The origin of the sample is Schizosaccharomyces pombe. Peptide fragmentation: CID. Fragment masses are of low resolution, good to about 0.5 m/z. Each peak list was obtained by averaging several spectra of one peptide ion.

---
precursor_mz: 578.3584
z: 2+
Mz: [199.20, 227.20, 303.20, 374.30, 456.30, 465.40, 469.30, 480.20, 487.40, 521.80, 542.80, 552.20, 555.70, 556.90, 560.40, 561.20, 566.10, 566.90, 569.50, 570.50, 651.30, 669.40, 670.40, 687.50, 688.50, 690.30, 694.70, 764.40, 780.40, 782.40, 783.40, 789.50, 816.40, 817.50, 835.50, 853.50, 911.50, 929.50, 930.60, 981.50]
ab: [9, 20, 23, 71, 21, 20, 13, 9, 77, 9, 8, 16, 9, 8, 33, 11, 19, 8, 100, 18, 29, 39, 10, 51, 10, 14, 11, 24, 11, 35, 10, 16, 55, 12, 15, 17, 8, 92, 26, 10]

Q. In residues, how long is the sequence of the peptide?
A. 10 residues in total.

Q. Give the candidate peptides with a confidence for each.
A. ILIETVLAQR, secure

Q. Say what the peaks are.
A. {"y2 +QR": 303.20, "y3 +A": 374.30, "y4 +L": 487.40, "y6 +TV": 687.50, "y7 +E": 816.40, "y8 +I": 929.50, "y8++": 465.40, "y9++ +L": 521.80, "b2 +IL": 227.20, "b4 +IE": 469.30, "b6 +TV": 669.40, "b7 +L": 782.40, "b8 +A": 853.50, "b9 +Q": 981.50, "y8-H2O": 911.50, "b5-H2O": 552.20, "b6-H2O": 651.30, "b7-H2O": 764.40, "b8-H2O": 835.50, "a2": 199.20, "p-H2O++": 569.50, "b6 isotope": 670.40, "y6 isotope": 688.50, "b7 isotope": 783.40, "y7 isotope": 817.50, "y8 isotope": 930.60}